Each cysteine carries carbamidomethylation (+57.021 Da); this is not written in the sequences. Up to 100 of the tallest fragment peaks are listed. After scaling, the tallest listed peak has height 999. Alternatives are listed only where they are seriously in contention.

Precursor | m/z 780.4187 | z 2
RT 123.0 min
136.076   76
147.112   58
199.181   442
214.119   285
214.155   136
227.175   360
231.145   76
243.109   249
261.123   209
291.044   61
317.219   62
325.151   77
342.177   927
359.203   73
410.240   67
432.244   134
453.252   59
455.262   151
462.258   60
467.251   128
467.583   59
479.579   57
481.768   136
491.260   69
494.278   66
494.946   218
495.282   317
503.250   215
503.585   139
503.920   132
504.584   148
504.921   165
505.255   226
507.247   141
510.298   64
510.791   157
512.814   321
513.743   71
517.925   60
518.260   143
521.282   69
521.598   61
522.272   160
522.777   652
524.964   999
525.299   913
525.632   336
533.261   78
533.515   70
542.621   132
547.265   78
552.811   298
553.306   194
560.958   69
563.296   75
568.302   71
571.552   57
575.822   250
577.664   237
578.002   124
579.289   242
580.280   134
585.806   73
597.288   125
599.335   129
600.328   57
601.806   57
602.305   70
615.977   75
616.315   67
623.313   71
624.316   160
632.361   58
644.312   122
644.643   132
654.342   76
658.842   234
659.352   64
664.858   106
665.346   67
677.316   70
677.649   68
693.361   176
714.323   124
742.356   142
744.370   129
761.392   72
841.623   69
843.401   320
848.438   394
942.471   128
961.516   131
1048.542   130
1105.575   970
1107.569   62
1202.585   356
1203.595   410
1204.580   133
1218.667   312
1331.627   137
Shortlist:
1. VNQIGSISESIDAVK (99%)
Formula: C66H114N18O25
Explained intensity: 23%
Annotated peaks: 147.112 [y1] | 214.119 [b2] | 317.219 [y3] | 325.151 [b3-NH3] | 342.177 [b3] | 432.244 [y4] | 455.262 [b4] | 494.278 [b5-H2O] | 632.361 [y6] | 664.858 [y13-H2O^2+] | 665.346 [y13-NH3^2+] | 744.370 [y7-NH3] | 848.438 [y8] | 961.516 [y9] | 1048.542 [y10] | 1105.575 [y11] | 1218.667 [y12]

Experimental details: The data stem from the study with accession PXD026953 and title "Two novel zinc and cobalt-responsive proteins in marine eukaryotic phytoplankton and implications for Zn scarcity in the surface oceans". The digest was prepared with trypsin. MS/MS acquired on Q Exactive.